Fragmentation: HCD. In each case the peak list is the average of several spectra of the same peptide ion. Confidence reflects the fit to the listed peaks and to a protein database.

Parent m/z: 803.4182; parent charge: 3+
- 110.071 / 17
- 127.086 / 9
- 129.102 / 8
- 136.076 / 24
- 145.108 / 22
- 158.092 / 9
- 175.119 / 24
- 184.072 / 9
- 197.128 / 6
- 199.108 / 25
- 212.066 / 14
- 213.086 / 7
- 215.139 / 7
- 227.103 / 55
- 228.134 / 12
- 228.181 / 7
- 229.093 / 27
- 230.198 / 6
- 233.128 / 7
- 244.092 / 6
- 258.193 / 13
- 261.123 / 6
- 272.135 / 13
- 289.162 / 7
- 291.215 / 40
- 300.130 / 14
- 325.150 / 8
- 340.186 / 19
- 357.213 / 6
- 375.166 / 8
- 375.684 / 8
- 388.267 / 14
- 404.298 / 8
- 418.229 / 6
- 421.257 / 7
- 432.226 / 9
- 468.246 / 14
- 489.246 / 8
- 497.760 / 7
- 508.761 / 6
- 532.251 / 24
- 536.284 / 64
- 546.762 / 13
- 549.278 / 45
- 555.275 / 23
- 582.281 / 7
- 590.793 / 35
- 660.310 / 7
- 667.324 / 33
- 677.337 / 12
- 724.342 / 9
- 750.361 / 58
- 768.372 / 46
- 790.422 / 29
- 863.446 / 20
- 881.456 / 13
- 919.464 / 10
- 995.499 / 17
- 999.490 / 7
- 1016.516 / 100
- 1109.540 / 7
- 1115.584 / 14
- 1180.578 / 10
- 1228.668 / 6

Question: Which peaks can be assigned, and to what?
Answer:
y1: 175.119
y2: 289.162
y4: 549.278
y5: 677.337
y6: 790.422
y7: 919.464
y8: 1016.516
y8++: 508.761
y9: 1115.584
y10: 1228.668
b1: 258.193
b2: 421.257
b3: 536.284
b4: 667.324
b5: 768.372
b6: 881.456
b7: 995.499
b8: 1109.540
b9: 1180.578
y1-NH3: 158.092
y2-NH3: 272.135
y4-NH3: 532.251
y5-NH3: 660.310
y8-NH3: 999.490
b5-H2O: 750.361
b6-H2O: 863.446
a1: 230.198
internal VP: 197.128
internal PE-CO: 199.108
internal TI: 215.139
internal PE: 227.103
internal IN: 228.134
internal NN: 229.093
internal PY-CO: 233.128
internal PY: 261.123
internal NNA: 300.130
internal PEI: 340.186
internal PYN: 375.166
internal PEIQ: 468.246
imm Y: 136.076
whole tag: 145.108

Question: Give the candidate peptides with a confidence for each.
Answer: {"(itraq4)-IYDMTINNALVPEIQPYNR": 0.99}

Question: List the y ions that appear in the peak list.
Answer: y1, y2, y4, y5, y6, y7, y8, y9 and y10.

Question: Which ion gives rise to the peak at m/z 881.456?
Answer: The annotation at m/z 881.456 is b6, which stands for the first 6 residues (IYDMTI), charge 1+.